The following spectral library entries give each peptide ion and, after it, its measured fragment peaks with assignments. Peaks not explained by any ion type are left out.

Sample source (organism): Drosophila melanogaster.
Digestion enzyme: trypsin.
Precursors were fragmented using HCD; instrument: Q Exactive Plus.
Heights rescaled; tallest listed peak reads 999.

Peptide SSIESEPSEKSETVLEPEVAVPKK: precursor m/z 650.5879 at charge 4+
[270.145,233] b3-H2O
[288.156,93] b3
[326.172,97] int PEV
[372.261,468] y3
[397.208,65] int PEVA
[399.188,55] b4-H2O
[417.198,94] b4
[434.269,882] y8++
[471.330,85] y4
[489.785,125] y9-H2O++
[496.278,108] int PEVAV
[542.367,205] y5
[615.262,77] b6-H2O
[641.434,187] y6
[656.361,74] y18+++
[687.308,108] b13-H2O++
[696.313,92] b13++
[728.385,49] y20+++
[728.720,92] y20+++ 13C
[736.842,70] b14-H2O++
[770.477,118] y7
[866.917,85] b16++
[867.531,999] y8
[978.562,42] y9-H2O
[984.038,99] y18++
[984.539,174] y18++ 13C
[996.575,206] y9
[1074.496,58] b10
[1092.078,47] y20++
[1109.656,138] y10
Confidence: secure, 98%